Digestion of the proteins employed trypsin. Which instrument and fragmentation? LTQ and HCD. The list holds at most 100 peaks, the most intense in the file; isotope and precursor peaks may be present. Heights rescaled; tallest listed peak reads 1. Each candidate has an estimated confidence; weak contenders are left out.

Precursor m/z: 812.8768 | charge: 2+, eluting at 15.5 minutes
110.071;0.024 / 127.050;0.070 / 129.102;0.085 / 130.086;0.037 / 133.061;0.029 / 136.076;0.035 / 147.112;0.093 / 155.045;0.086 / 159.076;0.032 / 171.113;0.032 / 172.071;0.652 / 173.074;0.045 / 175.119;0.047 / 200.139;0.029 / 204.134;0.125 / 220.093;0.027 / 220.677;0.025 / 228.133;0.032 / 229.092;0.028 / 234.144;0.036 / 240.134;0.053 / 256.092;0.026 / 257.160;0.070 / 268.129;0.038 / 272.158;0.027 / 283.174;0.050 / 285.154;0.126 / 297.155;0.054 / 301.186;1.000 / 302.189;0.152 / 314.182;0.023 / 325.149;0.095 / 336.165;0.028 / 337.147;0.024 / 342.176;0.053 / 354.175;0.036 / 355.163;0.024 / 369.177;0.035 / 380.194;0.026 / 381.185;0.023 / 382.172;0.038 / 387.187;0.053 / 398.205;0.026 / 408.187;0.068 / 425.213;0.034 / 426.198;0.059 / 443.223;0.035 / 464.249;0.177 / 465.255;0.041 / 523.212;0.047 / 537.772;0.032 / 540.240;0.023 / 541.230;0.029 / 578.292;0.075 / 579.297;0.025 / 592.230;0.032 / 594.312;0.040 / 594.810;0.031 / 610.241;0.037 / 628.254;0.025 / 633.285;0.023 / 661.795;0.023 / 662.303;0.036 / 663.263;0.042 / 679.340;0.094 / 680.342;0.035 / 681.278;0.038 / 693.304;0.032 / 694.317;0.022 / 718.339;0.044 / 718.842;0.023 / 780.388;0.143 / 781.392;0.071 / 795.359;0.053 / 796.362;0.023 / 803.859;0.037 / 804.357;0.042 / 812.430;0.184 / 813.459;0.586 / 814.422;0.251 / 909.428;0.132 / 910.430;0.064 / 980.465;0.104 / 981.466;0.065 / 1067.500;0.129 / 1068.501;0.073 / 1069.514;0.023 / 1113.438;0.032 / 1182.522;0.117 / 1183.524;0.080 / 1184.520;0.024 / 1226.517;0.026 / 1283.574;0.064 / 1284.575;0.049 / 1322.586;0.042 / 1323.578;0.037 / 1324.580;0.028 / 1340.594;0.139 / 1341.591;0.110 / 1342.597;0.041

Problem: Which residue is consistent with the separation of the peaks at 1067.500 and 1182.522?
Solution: Here the gap is 115.022, a match for aspartate (D) with its residue mass of 115.027.

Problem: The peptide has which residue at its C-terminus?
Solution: Lysine (K)

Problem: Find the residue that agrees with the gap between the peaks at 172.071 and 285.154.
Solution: Observed 113.083, residue mass 113.084, matched to leucine or isoleucine (L/I).

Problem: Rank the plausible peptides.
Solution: GNLGTDSAETTNYPGK
Chance of being right: 0.99

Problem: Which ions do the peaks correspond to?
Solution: 147.112 is y1 | 204.134 is y2 | 301.186 is y3 | 464.249 is y4 | 578.292 is y5 | 679.340 is y6 | 780.388 is y7 | 909.428 is y8 | 980.465 is y9 | 1067.500 is y10 | 1182.522 is y11 | 1283.574 is y12 | 1340.594 is y13 | 172.071 is b2 | 285.154 is b3 | 342.176 is b4 | 443.223 is b5 | 129.102 is y1-H2O | 130.086 is y1-NH3 | 283.174 is y3-H2O | 633.285 is y12-H2O 2+ | 1322.586 is y13-H2O | 661.795 is y13-H2O 2+ | 718.339 is y14-H2O 2+ | 155.045 is b2-NH3 | 268.129 is b3-NH3 | 325.149 is b4-NH3 | 425.213 is b5-H2O | 426.198 is b5-NH3 | 540.240 is b6-H2O | 628.254 is b7-NH3 | 257.160 is a3 | 314.182 is a4 | 804.357 is precursor-NH3 2+ | 159.076 is internal-GT | 171.113 is internal-LG | 200.139 is internal-NL-CO | 228.133 is internal-NL | 272.158 is internal-LGT | 387.187 is internal-LGTD | 136.076 is immonium Y | 173.074 is b2 isotope | 302.189 is y3 isotope | 465.255 is y4 isotope | 579.297 is y5 isotope | 680.342 is y6 isotope | 718.842 is y14-H2O 2+ isotope | 781.392 is y7 isotope | 910.430 is y8 isotope | 981.466 is y9 isotope | 1068.501 is y10 isotope | 1069.514 is y10 2nd isotope | 1183.524 is y11 isotope | 1184.520 is y11 2nd isotope | 1284.575 is y12 isotope | 1323.578 is y13-H2O isotope | 1324.580 is y13-H2O 2nd isotope | 1341.591 is y13 isotope | 1342.597 is y13 2nd isotope

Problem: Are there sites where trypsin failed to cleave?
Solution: No missed sites.